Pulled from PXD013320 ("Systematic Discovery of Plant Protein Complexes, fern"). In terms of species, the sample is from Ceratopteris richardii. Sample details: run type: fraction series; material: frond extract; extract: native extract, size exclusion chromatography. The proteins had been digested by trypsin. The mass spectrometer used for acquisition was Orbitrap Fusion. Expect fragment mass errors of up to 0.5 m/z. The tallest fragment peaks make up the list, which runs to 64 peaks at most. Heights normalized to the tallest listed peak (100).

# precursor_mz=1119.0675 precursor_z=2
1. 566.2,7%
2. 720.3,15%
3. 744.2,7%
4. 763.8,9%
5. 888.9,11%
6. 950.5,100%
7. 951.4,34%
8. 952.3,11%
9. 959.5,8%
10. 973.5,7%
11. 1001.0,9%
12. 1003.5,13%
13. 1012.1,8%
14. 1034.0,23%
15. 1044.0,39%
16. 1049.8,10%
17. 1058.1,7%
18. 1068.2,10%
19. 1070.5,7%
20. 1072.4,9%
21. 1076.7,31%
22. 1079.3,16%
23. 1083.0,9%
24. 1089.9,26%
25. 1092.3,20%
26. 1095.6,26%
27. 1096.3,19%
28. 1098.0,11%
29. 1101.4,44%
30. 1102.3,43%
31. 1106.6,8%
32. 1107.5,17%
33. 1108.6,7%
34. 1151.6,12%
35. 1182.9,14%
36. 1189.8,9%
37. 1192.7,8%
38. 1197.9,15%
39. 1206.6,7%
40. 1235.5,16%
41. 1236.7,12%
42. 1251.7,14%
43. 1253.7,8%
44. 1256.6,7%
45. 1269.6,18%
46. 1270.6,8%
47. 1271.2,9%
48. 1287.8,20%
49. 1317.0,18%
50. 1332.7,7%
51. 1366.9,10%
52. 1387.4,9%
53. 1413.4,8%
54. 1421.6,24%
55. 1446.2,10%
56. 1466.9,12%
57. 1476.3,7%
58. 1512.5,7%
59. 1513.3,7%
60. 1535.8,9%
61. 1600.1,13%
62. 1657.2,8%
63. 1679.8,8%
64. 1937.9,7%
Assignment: LTGSEAGSLSVEGVPVDSYITR, probability 0.90
Modifications: none
Error: -0.8 ppm
Intensity explained: 25%
Backbone bonds with an ion: 5 of 21
Source protein: V-type proton ATPase subunit C (KP509_20G066700, A0A8T2SJE8)
Residues: 83-104
Taxon: Ceratopteris richardii
Precursor neutral mass: 2236.120 Da
Residues whose order the peaks leave open: L1-T2, G3-L9, S10-V11, G13-V14, P15-R22
Marked peaks: [(950.5, "y8"), (951.4, "y8 13C"), (1012.1, "y20^2"), (1106.6, "y10"), (1235.5, "y11"), (1269.6, "b14-H2O"), (1270.6, "b14-H2O 13C"), (1287.8, "b14"), (1421.6, "y13")]